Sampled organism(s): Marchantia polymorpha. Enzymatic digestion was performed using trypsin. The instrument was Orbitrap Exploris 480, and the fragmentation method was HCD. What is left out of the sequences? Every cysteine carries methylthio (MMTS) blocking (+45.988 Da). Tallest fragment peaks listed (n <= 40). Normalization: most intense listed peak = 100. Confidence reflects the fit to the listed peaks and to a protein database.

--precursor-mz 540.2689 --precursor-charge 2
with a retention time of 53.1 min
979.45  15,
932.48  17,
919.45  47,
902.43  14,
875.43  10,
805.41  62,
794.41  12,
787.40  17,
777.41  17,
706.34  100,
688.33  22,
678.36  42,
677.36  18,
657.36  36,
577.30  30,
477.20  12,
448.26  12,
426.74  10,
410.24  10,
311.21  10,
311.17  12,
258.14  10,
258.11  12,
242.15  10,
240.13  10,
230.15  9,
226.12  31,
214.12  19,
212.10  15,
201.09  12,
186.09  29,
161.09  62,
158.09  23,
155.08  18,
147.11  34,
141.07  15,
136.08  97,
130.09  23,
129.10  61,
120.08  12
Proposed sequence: KTFAEEVNAA (99%)
Mods: none; Chemical formula: C47H74N12O17; Monoisotopic mass: 1078.5295 Da; Share of listed intensity explained: 42%; Bond coverage: 6 of 9; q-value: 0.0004; Organism: Marchantia polymorpha; Neutral mass: 1078.523 Da
Explained peaks: 161.09 is y2, 230.15 is b2, 448.26 is b4, 577.30 is b5, 706.34 is b6, 805.41 is b7, 919.45 is b8, 258.11 is y3-NH3, 688.33 is b6-H2O, 787.40 is b7-H2O, 902.43 is b8-NH3, 777.41 is a7, 477.20 is int FAEE, 120.08 is imm(F)